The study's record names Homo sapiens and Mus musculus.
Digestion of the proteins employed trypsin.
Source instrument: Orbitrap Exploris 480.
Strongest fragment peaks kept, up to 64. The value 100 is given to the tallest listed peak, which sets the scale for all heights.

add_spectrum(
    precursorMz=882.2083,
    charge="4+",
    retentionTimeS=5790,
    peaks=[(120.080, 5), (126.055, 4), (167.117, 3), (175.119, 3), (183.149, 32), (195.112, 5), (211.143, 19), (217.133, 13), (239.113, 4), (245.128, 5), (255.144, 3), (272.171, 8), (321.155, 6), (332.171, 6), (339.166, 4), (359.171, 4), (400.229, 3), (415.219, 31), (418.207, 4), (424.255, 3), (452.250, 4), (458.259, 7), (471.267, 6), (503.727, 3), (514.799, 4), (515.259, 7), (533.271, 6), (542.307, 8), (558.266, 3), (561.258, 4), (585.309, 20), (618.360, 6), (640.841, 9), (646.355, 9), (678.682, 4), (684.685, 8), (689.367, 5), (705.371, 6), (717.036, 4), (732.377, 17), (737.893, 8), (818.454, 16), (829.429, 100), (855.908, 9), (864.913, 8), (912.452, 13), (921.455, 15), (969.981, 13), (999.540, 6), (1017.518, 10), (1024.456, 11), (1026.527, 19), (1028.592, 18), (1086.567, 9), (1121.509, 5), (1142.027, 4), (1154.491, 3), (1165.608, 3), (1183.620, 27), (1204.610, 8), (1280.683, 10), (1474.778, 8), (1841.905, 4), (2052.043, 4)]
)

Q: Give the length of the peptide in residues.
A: It has 32 residues.

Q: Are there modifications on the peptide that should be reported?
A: No, none.

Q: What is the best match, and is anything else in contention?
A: PIPPHPIYIPPSMMEHTLPPPPSGLPFNAQPR, confident, 99%

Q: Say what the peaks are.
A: 829.429 = y7, 183.149 = a2, 415.219 = y7 2+, 1183.620 = y11, 585.309 = y5, 211.143 = b2, 1026.527 = b18 2+, 1028.592 = b9, 732.377 = y6, 969.981 = b17 2+, 217.133 = int. PF-CO, 1017.518 = b18-H2O 2+, 1280.683 = y12, 640.841 = y12 2+, 1086.567 = y10, 737.893 = y14 2+, 542.307 = b5, 272.171 = y2, 1474.778 = y14, 684.685 = b18 3+, 458.259 = b8 2+, 533.271 = int. PPPPSG, 471.267 = y4, 332.171 = int. PPH, 999.540 = y9, 705.371 = int. PPHPIY, 245.128 = int. PF, 689.367 = y13 2+, 195.112 = int. PP, 120.080 = Imm-F, 239.113 = int. HT, 359.171 = int. PFN, 514.799 = b9 2+, 2052.043 = b18, 452.250 = int. PPSGL, 339.166 = int. PPSG, 717.036 = b19 3+, 167.117 = int. PP-CO, 255.144 = y2-NH3, 558.266 = int. PFNAQ, 1165.608 = y11-H2O, 400.229 = y3, 175.119 = y1

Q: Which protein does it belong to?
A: U2 snRNP-associated SURP motif-containing protein (U2SURP, O15042, Homo sapiens), residues 357 to 388 (not unique: other genes encoding it, 1).

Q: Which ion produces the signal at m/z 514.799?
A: The annotation at m/z 514.799 is b9 2+, which stands for the first 9 residues (PIPPHPIYI), charge 2+.